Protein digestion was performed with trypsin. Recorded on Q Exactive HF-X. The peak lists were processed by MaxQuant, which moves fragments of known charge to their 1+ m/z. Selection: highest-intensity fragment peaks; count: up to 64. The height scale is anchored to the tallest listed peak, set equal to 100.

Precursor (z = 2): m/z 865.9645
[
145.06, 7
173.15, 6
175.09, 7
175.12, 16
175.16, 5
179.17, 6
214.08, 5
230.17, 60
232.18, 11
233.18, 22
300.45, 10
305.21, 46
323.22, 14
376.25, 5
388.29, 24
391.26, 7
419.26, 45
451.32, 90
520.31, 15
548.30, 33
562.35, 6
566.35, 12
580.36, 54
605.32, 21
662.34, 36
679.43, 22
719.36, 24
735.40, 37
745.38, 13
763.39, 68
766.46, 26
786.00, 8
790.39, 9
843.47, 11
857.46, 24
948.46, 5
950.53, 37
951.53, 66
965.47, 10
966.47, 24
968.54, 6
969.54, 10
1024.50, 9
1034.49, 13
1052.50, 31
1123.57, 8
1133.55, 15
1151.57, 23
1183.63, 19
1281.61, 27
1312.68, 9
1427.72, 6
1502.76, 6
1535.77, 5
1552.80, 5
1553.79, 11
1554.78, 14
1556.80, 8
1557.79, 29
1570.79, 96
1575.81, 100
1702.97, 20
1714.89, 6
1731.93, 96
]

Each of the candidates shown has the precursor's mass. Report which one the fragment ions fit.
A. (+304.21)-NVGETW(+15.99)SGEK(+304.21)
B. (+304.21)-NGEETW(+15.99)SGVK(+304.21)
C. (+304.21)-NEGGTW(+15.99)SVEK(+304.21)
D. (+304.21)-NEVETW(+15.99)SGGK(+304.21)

(+304.21)-NEGGTW(+15.99)SVEK(+304.21), listed as C.

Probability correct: 90%
Fragment annotation:
cleaved tag 305.21
a1 391.26
b1 419.26
y1 451.32
a2 520.31
b2 548.30
y2-H2O 562.35
y2 580.36
b3 605.32
b4 662.34
y3 679.43
a5 735.40
b5-H2O 745.38
b5 763.39
y4 766.46
y5-H2O 950.53
b6 965.47
y5 968.54
a7 1024.50
b7-H2O 1034.49
b7 1052.50
a8 1123.57
b8-H2O 1133.55
b8 1151.57
y8 1183.63
y9 1312.68